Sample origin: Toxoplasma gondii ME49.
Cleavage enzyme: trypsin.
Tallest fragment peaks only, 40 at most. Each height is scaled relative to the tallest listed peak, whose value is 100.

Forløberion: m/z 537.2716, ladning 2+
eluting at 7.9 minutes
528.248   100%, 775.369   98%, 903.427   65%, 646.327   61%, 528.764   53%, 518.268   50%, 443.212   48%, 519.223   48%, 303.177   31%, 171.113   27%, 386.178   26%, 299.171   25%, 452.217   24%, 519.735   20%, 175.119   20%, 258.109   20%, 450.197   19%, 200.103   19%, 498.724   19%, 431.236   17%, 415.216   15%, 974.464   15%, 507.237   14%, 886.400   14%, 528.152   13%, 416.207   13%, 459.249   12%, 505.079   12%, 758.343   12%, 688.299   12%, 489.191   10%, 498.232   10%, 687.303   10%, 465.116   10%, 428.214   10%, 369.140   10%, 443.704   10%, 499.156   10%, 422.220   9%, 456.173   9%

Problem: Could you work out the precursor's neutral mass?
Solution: 1072.529 Da. Working: subtract the proton mass 1.00728 from the m/z, then multiply by 2.

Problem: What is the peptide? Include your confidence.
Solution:
1. VAQEQSQGAR (prob. 99%)

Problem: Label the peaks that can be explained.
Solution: 175.119 = y1 +R, 303.177 = y3 +GA, 431.236 = y4 +Q, 518.268 = y5 +S, 646.327 = y6 +Q, 775.369 = y7 +E, 903.427 = y8 +Q, 452.217 = y8^2+, 974.464 = y9 +A, 171.113 = b2 +VA, 299.171 = b3 +Q, 428.214 = b4 +E, 758.343 = y7-NH3, 886.400 = y8-NH3, 443.212 = y8-H2O^2+, 443.704 = y8-NH3^2+, 200.103 = internal-AQ, 258.109 = internal-QE

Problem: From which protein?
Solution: Uncharacterized protein (TGME49_280590, A0A125YM71), residues 1365 to 1374.

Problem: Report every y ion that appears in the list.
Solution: y1, y3, y4, y5, y6, y7, y8 and y9.

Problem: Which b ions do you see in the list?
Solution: b2, b3 and b4.